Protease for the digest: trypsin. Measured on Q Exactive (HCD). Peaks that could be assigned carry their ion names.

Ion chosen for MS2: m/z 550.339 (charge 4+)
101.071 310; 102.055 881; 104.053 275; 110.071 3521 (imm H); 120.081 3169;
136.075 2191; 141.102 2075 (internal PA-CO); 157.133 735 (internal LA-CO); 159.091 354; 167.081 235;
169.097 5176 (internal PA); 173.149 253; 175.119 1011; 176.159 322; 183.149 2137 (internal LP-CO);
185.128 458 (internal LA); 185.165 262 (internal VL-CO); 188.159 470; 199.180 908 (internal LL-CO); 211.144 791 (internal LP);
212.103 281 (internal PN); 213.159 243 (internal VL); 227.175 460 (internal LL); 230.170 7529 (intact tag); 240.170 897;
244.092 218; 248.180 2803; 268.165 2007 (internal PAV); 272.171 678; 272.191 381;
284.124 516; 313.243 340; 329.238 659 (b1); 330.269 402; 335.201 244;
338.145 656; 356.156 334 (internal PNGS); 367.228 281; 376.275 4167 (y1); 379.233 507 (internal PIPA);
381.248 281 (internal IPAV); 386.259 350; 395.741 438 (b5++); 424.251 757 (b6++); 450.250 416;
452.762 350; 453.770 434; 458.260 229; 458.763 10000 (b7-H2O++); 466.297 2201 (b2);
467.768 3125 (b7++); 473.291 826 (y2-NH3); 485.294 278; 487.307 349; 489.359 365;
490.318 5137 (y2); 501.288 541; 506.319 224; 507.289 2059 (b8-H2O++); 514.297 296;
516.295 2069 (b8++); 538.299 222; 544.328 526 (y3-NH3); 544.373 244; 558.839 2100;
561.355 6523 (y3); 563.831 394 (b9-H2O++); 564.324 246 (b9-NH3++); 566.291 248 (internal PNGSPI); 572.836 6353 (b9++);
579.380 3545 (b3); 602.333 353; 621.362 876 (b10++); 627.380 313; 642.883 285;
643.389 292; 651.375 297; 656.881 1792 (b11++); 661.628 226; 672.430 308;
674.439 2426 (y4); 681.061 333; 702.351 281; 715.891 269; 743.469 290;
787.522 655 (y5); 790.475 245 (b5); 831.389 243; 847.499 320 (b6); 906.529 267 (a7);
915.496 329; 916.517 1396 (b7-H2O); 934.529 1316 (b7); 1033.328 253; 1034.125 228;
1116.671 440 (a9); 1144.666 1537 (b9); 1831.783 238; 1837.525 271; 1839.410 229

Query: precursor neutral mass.
It comes to 2197.327 Da, via (m/z − 1.00728) × 4.

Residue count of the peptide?
It has 17 residues.

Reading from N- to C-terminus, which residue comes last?
Lysine, written K.

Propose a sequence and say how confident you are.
{"[+229.1629]-VHLPNGSPIPAVLLANK[+229.1629]": "very strong, 99%"}